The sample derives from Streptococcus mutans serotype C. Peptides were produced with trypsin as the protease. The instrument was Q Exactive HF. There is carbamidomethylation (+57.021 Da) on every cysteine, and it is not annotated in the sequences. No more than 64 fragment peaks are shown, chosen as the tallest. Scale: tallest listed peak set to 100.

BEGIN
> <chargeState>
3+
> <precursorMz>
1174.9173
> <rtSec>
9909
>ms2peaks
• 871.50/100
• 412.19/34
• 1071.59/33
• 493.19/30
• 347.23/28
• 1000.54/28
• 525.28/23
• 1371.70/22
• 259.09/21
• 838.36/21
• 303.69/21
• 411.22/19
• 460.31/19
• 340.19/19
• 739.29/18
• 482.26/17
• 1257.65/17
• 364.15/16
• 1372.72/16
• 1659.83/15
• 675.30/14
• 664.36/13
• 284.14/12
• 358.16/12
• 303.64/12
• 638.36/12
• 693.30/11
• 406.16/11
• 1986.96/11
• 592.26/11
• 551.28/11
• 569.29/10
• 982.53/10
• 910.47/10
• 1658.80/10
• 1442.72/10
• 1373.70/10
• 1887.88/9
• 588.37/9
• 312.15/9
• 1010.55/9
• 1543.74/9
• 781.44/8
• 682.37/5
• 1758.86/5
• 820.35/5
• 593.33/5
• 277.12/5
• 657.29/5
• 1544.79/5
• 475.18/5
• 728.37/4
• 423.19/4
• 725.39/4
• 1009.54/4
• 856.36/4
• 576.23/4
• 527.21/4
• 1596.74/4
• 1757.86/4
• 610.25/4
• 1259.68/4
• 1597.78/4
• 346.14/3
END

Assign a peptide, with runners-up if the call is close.
SFEEVTYPELAASIVEVDTANWAEPWQILSK
ID confidence: 99%

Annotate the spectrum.
347.23 = y3; 460.31 = y4; 588.37 = y5; 871.50 = y7; 1000.54 = y8; 1071.59 = y9; 1257.65 = y10; 1371.70 = y11; 1442.72 = y12; 1658.80 = y14; 1757.86 = y15; 364.15 = b3; 493.19 = b4; 592.26 = b5; 693.30 = b6; 856.36 = b7; 982.53 = y8-H2O; 346.14 = b3-H2O; 475.18 = b4-H2O; 675.30 = b6-H2O; 838.36 = b7-H2O; 259.09 = EE internal; 277.12 = FE internal; 284.14 = PW internal; 358.16 = EEV internal; 406.16 = FEE internal; 411.22 = PELA internal; 412.19 = PWQ internal; 525.28 = PWQI internal; 569.29 = PELAAS internal; 638.36 = PWQIL internal; 725.39 = PWQILS internal; 1758.86 = y15 M+1